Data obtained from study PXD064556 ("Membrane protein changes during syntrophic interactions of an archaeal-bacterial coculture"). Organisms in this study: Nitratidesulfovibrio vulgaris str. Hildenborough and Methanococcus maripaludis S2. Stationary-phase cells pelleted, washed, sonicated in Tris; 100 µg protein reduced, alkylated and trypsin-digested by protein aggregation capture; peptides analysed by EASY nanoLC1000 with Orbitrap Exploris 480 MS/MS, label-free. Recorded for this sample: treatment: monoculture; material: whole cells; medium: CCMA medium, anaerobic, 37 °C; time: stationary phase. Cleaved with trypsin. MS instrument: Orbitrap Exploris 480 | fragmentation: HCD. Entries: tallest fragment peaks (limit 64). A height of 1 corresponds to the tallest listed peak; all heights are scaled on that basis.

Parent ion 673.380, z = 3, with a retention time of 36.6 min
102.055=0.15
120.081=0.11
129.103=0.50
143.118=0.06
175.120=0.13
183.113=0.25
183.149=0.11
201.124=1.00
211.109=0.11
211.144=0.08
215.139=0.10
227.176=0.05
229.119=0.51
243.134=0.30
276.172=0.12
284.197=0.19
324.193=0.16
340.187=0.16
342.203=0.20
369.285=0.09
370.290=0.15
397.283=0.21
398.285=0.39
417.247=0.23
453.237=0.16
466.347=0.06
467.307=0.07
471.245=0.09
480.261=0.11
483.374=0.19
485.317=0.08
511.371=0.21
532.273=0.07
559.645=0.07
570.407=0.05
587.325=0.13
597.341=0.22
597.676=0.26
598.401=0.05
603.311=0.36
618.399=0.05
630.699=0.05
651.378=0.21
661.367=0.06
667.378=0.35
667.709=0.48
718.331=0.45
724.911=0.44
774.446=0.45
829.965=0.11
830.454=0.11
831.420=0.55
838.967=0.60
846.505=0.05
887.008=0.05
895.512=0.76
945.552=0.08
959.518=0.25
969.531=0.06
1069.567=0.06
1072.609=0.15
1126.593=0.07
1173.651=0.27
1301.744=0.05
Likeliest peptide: EVLEVFKTLKLDADLER (0.99)
Modifications: none; Molecular formula: C91H152N22O29; Theoretical neutral mass: 2017.1096 Da; Explained intensity: 74%; Backbone bonds with an ion: 14 of 16; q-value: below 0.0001; Protein: Large ribosomal subunit protein uL4 (rpl4, P60846); Position in protein: 154-170; Neutral mass: 2017.118 Da
Labelled peaks: 102.055 a1 | 120.081 imm(F) | 175.120 y1 | 201.124 a2 | 211.109 b2-H2O | 215.139 internal TL | 229.119 b2 | 243.134 internal LE | 276.172 internal FK | 324.193 b3-H2O | 342.203 b3 | 417.247 y3 | 453.237 b4-H2O | 471.245 b4 | 480.261 y8++ | 532.273 y4 | 559.645 y14+++ | 587.325 y10++ | 597.341 y15+++ | 597.676 y15+++ M+1 | 603.311 y5 | 651.378 y11++ | 667.378 precursor-H2O+++ | 667.709 precursor-NH3+++ | 718.331 y6 | 724.911 y12++ | 774.446 y13++ | 829.965 y14-H2O++ | 830.454 y14-NH3++ | 831.420 y7 | 838.967 y14++ | 895.512 y15++ | 959.518 y8 | 1072.609 y9 | 1173.651 y10 | 1301.744 y11